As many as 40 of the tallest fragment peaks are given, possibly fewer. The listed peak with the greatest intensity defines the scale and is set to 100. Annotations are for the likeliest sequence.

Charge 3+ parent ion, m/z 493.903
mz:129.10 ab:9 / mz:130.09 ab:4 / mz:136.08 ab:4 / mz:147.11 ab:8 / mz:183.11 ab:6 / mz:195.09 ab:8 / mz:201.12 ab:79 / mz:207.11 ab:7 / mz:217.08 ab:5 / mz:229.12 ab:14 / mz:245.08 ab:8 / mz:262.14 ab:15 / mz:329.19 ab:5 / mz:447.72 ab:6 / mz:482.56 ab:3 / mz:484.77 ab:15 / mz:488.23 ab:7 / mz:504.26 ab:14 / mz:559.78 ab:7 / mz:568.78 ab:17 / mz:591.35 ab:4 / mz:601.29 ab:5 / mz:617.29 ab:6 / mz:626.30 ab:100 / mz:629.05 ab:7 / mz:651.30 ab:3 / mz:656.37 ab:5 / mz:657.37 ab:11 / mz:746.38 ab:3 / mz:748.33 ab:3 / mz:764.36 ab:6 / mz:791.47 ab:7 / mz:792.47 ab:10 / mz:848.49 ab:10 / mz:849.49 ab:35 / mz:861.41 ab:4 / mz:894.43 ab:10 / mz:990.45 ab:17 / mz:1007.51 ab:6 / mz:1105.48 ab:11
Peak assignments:
147.11 y1 +K
262.14 y2 +D
488.23 y4 +PE
651.30 y5 +Y
894.43 y7 +SR
447.72 y7++
1007.51 y8 +L
504.26 y8++
568.78 y9++ +E
626.30 y10++ +D
229.12 b2 +DL
129.10 y1-H2O
130.09 y1-NH3
559.78 y9-H2O++
617.29 y10-H2O++
201.12 a2
217.08 DE-CO internal
245.08 DE internal
136.08 immonium Y
Likeliest peptide: DLDELSRYPEDK
Probability: 0.99
Intensity explained: 64%
Backbone bonds with an ion: 8 of 11
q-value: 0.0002
Protein match: Matrin-3 (MATR3, P43243)
Organism: Homo sapiens
Precursor neutral mass: 1478.687 Da

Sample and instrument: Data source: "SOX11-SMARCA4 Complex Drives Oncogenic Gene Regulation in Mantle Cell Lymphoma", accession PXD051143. The sample was sourced from Homo sapiens. The sample: strain: JVM2; material: nuclear protein extract; genotype: BioID2-SOX11 fusion; treatment: doxycycline 0.1 ug/mL and biotin 50 uM; time: 24 h; extract: streptavidin pull-down of biotinylated proteins. Digestion enzyme: trypsin. The spectra come from Orbitrap Fusion Lumos, and fragmentation was by HCD.